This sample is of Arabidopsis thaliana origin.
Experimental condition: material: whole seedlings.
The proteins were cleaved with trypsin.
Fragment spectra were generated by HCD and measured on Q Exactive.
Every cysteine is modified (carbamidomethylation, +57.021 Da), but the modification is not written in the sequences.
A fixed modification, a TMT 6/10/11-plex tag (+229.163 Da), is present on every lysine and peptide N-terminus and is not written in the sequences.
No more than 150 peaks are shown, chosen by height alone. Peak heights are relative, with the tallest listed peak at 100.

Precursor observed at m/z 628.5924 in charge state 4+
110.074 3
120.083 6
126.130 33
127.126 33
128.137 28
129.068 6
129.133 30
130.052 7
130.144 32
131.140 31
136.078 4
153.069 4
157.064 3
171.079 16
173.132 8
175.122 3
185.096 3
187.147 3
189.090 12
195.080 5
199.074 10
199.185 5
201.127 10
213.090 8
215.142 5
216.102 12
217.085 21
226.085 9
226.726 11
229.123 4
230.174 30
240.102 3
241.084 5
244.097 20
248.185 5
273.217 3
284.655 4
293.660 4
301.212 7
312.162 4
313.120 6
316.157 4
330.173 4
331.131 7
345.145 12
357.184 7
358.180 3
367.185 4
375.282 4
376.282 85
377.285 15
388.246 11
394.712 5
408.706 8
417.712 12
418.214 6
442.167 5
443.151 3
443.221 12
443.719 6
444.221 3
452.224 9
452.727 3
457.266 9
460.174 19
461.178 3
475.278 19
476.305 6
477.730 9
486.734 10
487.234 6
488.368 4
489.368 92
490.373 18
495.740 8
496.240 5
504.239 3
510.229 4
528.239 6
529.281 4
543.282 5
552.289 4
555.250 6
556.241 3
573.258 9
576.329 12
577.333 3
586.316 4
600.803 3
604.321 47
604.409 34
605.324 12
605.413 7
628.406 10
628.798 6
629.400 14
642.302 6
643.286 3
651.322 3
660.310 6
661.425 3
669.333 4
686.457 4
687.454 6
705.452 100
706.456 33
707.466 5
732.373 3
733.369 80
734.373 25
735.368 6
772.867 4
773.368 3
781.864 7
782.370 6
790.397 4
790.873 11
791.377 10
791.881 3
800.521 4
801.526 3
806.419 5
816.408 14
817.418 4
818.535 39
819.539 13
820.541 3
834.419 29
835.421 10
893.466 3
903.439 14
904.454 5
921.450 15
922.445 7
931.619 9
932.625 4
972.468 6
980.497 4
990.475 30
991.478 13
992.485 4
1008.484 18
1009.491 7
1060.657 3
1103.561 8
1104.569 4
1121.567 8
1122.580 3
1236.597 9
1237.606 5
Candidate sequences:
  ASSEETSSIDTNELITDLK, 99%
Modified residues: only the fixed ones | Monoisotopic mass: 2510.3005 Da | Explained intensity: 75% | Bonds covered: 16 of 18 | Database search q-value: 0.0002 | Residues the ladder does not order: T11-N12, T16-D17
Peak assignments:
  126.130 reporter ion
  127.126 reporter ion
  128.137 reporter ion
  129.133 reporter ion
  130.144 reporter ion
  131.140 reporter ion
  171.079 internal-TS-H2O
  173.132 internal-SI-CO
  187.147 internal-IT-CO
  189.090 internal-TS
  199.074 internal-SE-H2O
  201.127 internal-SI
  215.142 internal-IT
  216.102 internal-TN
  217.085 internal-SE
  226.085 internal-NE-H2O
  229.123 internal-ID
  230.174 whole tag
  244.097 internal-NE
  273.217 a(1)
  301.212 b(1)
  312.162 internal-IDT-H2O
  313.120 internal-DTN-H2O
  316.157 internal-SID
  330.173 internal-IDT
  331.131 internal-DTN
  345.145 internal-TNE
  357.184 internal-NEL
  376.282 y(1)
  377.285 y(1) 13C
  388.246 b(2)
  444.221 internal-IDTN
  457.266 b(3)-H2O
  460.174 internal-DTNE
  461.178 internal-DTNE 13C
  475.278 b(3)
  489.368 y(2)
  490.373 y(2) 13C
  576.329 a(4)
  577.333 a(4) 13C
  586.316 b(4)-H2O
  604.321 b(4)
  605.324 b(4) 13C
  705.452 y(4)
  706.456 y(4) 13C
  707.466 y(4) 13C2
  733.369 b(5)
  734.373 b(5) 13C
  735.368 b(5) 13C2
  800.521 y(5)-H2O
  801.526 y(5)-H2O 13C
  806.419 a(6)
  816.408 b(6)-H2O
  817.418 b(6)-H2O 13C
  818.535 y(5)
  819.539 y(5) 13C
  820.541 y(5) 13C2
  834.419 b(6)
  835.421 b(6) 13C
  893.466 a(7)
  903.439 b(7)-H2O
  904.454 b(7)-H2O 13C
  921.450 b(7)
  922.445 b(7) 13C
  931.619 y(6)
  932.625 y(6) 13C
  980.497 a(8)
  990.475 b(8)-H2O
  991.478 b(8)-H2O 13C
  992.485 b(8)-H2O 13C2
  1008.484 b(8)
  1009.491 b(8) 13C
  1060.657 y(7)
  1103.561 b(9)-H2O
  1104.569 b(9)-H2O 13C
  1121.567 b(9)
  1122.580 b(9) 13C
  1236.597 b(10)
  1237.606 b(10) 13C